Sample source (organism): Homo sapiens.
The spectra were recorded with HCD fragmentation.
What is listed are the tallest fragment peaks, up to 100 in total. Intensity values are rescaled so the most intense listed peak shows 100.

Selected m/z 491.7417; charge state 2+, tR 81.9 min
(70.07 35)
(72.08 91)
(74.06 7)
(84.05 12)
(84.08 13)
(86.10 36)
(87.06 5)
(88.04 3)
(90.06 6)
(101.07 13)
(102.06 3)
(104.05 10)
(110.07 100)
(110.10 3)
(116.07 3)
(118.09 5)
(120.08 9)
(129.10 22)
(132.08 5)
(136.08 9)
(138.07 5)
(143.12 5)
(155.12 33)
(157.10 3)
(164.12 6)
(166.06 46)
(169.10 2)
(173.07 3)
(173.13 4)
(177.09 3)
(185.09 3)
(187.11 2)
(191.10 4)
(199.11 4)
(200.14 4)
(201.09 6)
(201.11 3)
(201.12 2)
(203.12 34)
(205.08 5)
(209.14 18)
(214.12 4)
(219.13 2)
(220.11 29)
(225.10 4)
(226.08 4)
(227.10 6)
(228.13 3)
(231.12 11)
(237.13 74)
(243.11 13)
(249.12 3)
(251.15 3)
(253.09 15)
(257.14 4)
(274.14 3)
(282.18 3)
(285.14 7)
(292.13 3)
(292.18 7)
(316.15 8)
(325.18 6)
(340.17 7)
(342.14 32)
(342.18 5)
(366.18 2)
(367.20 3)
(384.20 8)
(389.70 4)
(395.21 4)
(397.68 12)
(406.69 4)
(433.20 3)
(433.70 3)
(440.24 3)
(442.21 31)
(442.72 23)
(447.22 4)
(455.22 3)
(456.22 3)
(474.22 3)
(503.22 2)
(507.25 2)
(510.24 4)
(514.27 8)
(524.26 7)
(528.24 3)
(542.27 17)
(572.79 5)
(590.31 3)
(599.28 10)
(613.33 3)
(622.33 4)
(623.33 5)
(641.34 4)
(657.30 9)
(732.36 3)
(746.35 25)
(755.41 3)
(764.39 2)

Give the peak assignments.
110.07 (immonium H), 72.08 (immonium V), 237.13 (b2), 86.10 (immonium L/I), 342.14 (y3), 442.21 (y8^2), 746.35 (y7), 209.14 (a2), 253.09 (internal-HD), 599.28 (y6), 120.08 (immonium F), 384.20 (b3), 285.14 (internal-HF), 90.06 (y1), 205.08 (y2), 623.33 (b6-H2O), 395.21 (internal-GSIH), 641.34 (b6), 257.14 (internal-HF-CO), 447.22 (b8^2), 225.10 (internal-HD-CO), 389.70 (b7^2), 173.13 (internal-SI-CO), 455.22 (y4), 251.15 (internal-IH), 88.04 (immonium D), 292.13 (internal-FGS), 433.70 (y8-H2O^2 M+1), 433.20 (y8-H2O^2), 201.12 (internal-SI), 366.18 (internal-IHD)

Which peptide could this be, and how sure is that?
VHFGSIHDA (99%)